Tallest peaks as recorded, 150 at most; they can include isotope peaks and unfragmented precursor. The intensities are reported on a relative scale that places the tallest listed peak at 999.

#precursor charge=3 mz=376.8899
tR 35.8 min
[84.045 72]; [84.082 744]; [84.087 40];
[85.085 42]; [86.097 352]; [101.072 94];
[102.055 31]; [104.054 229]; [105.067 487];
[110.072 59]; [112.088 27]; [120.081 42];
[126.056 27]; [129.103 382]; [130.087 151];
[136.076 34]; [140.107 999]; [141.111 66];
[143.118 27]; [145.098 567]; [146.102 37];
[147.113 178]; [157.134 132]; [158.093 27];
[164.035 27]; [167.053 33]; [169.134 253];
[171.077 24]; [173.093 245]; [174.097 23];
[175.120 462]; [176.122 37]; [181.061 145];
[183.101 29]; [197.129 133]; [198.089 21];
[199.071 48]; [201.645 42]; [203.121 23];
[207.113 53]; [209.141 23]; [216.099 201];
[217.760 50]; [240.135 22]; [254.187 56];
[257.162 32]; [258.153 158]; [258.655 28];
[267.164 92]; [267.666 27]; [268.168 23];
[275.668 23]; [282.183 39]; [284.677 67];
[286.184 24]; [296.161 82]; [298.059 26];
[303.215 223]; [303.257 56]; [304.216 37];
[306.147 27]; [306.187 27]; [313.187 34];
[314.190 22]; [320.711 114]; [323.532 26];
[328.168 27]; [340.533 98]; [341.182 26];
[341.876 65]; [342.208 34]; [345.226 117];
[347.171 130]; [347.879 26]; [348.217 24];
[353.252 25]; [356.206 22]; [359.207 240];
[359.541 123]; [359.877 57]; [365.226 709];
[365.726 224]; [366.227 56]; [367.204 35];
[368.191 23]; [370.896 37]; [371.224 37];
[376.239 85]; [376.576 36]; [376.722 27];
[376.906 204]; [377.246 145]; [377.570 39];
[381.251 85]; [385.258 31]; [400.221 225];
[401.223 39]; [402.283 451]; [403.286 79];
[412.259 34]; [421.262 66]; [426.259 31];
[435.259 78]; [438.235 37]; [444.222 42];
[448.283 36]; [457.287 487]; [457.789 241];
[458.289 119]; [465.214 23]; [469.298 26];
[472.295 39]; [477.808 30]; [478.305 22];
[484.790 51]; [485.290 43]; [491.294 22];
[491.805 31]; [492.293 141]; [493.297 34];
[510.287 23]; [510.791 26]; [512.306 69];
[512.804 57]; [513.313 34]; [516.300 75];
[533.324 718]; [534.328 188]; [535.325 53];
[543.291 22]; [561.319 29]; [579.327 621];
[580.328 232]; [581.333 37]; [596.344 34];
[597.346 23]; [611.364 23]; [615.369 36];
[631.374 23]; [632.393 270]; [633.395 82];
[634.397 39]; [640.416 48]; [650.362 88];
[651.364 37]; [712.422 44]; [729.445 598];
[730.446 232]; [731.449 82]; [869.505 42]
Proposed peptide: SQK[+56.0262]PVMVKR (probable, 90%)
Formula: C49H89N15O13S; Calculated mass: 1127.6485 Da; Mass error: -0.6 ppm; Explained intensity: 45%; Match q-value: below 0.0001; Species: Homo sapiens; Measured neutral mass: 1127.648 Da
Peaks accounted for:
Imm-Q-17: 84.045
Imm-K-17: 84.082
Imm-K-17 13C: 85.085
Imm-Q: 101.072
Imm-M: 104.054
Imm-R-17: 112.088
y1-17: 158.093
y1: 175.120
y1 13C: 176.122
b2-18: 198.089
b2-17: 199.071
y3(2+): 201.645
b2: 216.099
b4-18(2+): 240.135
y4(2+): 267.164
y4(2+) 13C: 267.666
y2: 303.215
y2 13C: 304.216
PVM internal: 328.168
y8(3+): 347.879
y6(2+): 365.226
y6(2+) 13C: 365.726
y6(2+) 13C2: 366.227
K[+56.0262]PV internal: 381.251
y3-17: 385.258
b3: 400.221
b3 13C: 401.223
y3: 402.283
y3 13C: 403.286
y7(2+): 457.287
y7(2+) 13C: 457.789
y7(2+) 13C2: 458.289
y4-17: 516.300
y4: 533.324
y4 13C: 534.328
b5: 596.344
b5 13C: 597.346
y5-17: 615.369
y5: 632.393
y5 13C: 633.395
y5 13C2: 634.397
y6-17: 712.422
y6: 729.445
y6 13C: 730.446
y6 13C2: 731.449

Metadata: Sample: Homo sapiens. Conditions of this sample: strain: U2OS; material: cells (histone gel bands from total extract). Protein digestion was performed with trypsin. Which instrument and fragmentation? Q Exactive HF and HCD.